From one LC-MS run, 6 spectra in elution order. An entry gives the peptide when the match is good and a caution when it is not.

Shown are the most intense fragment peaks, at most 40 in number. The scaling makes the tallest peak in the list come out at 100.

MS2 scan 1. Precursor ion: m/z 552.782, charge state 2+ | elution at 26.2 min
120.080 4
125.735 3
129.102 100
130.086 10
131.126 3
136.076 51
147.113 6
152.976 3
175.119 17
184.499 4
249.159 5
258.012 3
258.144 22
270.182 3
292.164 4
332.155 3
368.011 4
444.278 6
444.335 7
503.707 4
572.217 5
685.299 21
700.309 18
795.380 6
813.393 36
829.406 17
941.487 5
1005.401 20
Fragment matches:
129.102  y1-H2O
130.086  y1-NH3
136.076  imm. Y
147.113  y1
258.144  y2-H2O
292.164  b2
700.309  y6
795.380  y7-H2O
813.393  y7
829.406  b7
941.487  y8
Sequences that fit:
  YKLTVSDEK with a sodium ion in place of a proton (+21.982 Da) (unlocalised) (probable)

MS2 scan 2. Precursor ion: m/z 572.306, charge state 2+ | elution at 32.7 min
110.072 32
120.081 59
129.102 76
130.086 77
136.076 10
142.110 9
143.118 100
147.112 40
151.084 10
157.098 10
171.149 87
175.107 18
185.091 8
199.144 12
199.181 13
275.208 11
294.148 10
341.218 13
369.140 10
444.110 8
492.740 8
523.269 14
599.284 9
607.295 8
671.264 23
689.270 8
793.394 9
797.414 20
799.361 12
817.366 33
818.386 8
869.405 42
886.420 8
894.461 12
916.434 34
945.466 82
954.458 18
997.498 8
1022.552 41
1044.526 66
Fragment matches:
120.081  imm. F
129.102  y1-H2O
130.086  y1-NH3
147.112  y1
171.149  a2
199.144  b2
275.208  y2
869.405  b8
945.466  y8
997.498  b9
1044.526  y9
Sequences that fit:
  VVSVAEFDKK + a sodium ion in place of a proton (+21.982 Da) (site open) (probable)

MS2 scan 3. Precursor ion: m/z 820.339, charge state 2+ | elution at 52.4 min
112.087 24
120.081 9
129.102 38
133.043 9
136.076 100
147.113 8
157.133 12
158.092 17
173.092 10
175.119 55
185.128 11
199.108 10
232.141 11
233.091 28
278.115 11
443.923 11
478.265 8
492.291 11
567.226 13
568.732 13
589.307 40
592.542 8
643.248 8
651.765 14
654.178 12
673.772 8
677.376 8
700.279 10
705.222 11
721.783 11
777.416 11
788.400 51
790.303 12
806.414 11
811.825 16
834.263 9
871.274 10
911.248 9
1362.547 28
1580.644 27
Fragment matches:
112.087  imm. R-NH3
120.081  imm. F
136.076  imm. Y
158.092  y1-NH3
175.119  y1
232.141  y2
278.115  b2
492.291  y4
589.307  y5-NH3
677.376  y6
705.222  b5
788.400  y7-H2O
806.414  y7
811.825  p-NH3++
834.263  b6
1362.547  y11
Sequences that fit:
  YNPEYEEANFLGR plus a calcium ion in place of two protons (+37.947 Da), site not determined (probable)

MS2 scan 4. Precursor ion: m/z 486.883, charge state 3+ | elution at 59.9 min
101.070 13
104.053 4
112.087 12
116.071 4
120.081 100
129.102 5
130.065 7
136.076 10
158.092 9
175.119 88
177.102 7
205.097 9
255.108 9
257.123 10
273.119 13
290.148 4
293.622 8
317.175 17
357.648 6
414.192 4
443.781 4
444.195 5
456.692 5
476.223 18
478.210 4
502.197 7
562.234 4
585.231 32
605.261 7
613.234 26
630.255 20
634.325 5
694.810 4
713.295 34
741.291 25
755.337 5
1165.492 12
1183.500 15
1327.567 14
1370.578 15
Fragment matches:
101.070  a2
112.087  imm. R-NH3
120.081  imm. F
158.092  y1-NH3
175.119  y1
177.102  internal GF-CO
205.097  internal GF
273.119  y2-NH3
290.148  y2
444.195  y10+++
476.223  y3
585.231  a6
605.261  y4
613.234  b6
713.295  a7
741.291  b7
1165.492  y9-H2O
1183.500  y9
1370.578  y11-NH3
Sequences that fit:
  AGFAVEQLEWDR plus a calcium ion in place of two protons (+37.947 Da), site not determined (probable)

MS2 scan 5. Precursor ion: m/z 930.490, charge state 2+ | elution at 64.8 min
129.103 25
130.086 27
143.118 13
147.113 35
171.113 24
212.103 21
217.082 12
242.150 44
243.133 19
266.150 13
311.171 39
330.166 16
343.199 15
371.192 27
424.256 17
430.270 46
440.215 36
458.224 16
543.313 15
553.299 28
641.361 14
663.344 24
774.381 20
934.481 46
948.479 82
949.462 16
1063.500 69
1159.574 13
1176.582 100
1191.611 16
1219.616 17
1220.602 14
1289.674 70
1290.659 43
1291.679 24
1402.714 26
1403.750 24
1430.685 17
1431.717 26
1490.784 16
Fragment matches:
129.103  y1-H2O
130.086  y1-NH3
143.118  internal GI-CO
147.113  y1
171.113  internal GI
212.103  internal PN
217.082  internal ES
242.150  b3
243.133  internal IE
330.166  internal IES
343.199  a4
371.192  b4
430.270  y4
440.215  b5-H2O
458.224  b5
553.299  b6-H2O
641.361  y6
774.381  y7-H2O
948.479  y9
1063.500  y10
1176.582  y11
1219.616  b12
1289.674  y12
Sequences that fit:
  AGIESIIIDGVEPNPSVK + a sodium ion in place of a proton (+21.982 Da) (site open) (probable)

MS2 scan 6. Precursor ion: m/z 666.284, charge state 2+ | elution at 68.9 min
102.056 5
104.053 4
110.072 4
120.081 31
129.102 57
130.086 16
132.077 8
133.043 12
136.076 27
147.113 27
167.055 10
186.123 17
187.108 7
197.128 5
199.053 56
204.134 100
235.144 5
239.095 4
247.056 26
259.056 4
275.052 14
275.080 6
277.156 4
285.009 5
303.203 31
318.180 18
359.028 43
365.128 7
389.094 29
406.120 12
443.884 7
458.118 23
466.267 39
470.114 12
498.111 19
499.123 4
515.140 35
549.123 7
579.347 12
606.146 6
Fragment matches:
104.053  imm. M
120.081  imm. F
129.102  y1-H2O
130.086  y1-NH3
133.043  imm. C(cam)
136.076  imm. Y
147.113  y1
186.123  y2-H2O
187.108  y2-NH3
204.134  y2
247.056  a2
275.052  b2
275.080  internal NC[+57.0215]
277.156  internal IY
303.203  y3
318.180  internal GFI
365.128  internal C[+57.0215]GF
389.094  b3
406.120  internal MNC[+57.0215]
466.267  y4
549.123  b4
579.347  y5
606.146  b5
Sequences that fit:
  C[+39.9949]MNC[+57.0215]GFIYVGK (favoured)

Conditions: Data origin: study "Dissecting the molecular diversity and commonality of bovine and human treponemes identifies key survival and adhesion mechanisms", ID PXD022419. Comparative genomics of bovine digital dermatitis treponemes, human treponemes and a bovine gastrointestinal treponeme, supported by shotgun proteomics of the sequenced strains grown in routine culture. Proteomes were used to confirm expression of genes unique to bovine strains, such as the phosphate utilisation cluster and the mannuronic acid sugar pathway. Sample conditions: material: cell pellet. Protease for the digest: trypsin. Instrument of acquisition: Q Exactive.